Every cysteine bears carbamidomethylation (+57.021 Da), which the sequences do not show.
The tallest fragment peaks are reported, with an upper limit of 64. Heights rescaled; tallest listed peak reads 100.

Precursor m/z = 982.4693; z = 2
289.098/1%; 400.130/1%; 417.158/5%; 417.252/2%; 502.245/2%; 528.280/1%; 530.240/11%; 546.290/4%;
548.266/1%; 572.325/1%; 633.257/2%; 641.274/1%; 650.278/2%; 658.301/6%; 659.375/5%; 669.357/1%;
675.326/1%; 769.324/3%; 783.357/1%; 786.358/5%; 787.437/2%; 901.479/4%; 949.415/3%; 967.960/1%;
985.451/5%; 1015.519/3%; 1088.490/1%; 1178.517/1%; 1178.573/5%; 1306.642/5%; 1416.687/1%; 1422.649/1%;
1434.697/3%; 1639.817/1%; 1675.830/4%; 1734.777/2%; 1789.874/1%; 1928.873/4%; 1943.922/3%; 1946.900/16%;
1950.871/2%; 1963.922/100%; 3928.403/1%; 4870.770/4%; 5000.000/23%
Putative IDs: {"CQQLQQYNNQLELER": "65%", "CQQLQQYNNQIELER": "35%"}
Leucine and isoleucine cannot be told apart here.
Fragment ions, taking the likeliest candidate:
289.098 b2+
400.130 b3-NH3+
417.158 b3+
417.252 y3+
502.245 a4+
528.280 y4-H2O+
530.240 b4+
546.290 y4+
641.274 b5-NH3+
658.301 b5+
659.375 y5+
769.324 b6-NH3+
786.358 b6+
787.437 y6+
901.479 y7+
949.415 b7+
1015.519 y8+
1178.573 y9+
1306.642 y10+
1416.687 y11-H2O+
1434.697 y11+
1675.830 y13+

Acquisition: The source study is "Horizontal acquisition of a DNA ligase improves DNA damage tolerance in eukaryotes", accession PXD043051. The sample under study is from Adineta vaga. Recorded for this sample: material: whole animal soluble protein extract. The proteins were cleaved with trypsin. Spectra from timsTOF Pro.